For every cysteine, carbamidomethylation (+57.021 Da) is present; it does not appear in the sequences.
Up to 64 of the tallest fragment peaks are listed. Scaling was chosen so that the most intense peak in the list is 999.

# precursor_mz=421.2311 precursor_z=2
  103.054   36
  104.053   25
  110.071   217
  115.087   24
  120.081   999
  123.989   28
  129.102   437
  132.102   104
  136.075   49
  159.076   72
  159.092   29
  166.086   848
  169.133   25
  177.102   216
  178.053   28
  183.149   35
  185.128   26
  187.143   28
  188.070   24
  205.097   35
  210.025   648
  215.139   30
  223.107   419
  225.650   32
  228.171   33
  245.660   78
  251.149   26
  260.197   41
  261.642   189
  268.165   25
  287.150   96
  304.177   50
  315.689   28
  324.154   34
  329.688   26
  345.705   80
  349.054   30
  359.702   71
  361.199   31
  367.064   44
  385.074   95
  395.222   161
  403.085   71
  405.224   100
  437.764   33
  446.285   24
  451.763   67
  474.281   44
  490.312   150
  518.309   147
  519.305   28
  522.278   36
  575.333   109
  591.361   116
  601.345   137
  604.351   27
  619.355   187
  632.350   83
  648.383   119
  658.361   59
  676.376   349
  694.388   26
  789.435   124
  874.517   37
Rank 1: FRTITGF
How sure: firm
Alternative assignments: none found
Modified residues: none
Monoisotopic mass: 840.4494 Da
Error: -2.1 ppm
Bonds covered: 6 of 6
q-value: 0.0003
Observed mass: 840.448 Da
Order not fixed by the main ion series: none
Annotated peaks: 120.081 F immonium; 159.076 internal TG; 166.086 y1; 187.143 internal TI-CO; 205.097 y2-H2O; 215.139 internal TI; 223.107 y2; 287.150 b2-NH3; 304.177 b2; 324.154 y3; 329.688 b6-H2O 2+; 405.224 b3; 490.312 a4; 518.309 b4; 591.361 a5; 601.345 b5-H2O; 619.355 b5; 648.383 a6; 658.361 b6-H2O; 676.376 b6; 694.388 y6

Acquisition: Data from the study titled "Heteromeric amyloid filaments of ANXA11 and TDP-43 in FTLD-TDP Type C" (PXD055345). The analysed material came from Homo sapiens. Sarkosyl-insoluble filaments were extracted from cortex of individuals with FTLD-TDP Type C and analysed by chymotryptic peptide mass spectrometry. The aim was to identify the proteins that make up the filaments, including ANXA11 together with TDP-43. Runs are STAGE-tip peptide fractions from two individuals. Experimental condition: material: prefrontal cortex, sarkosyl-insoluble filament extract; clinical group: FTLD-TDP type C; extract: sarkosyl-insoluble, chymotrypsin digest; fraction: 1. The protease here was chymotrypsin. Which instrument and fragmentation? Q Exactive Plus and HCD.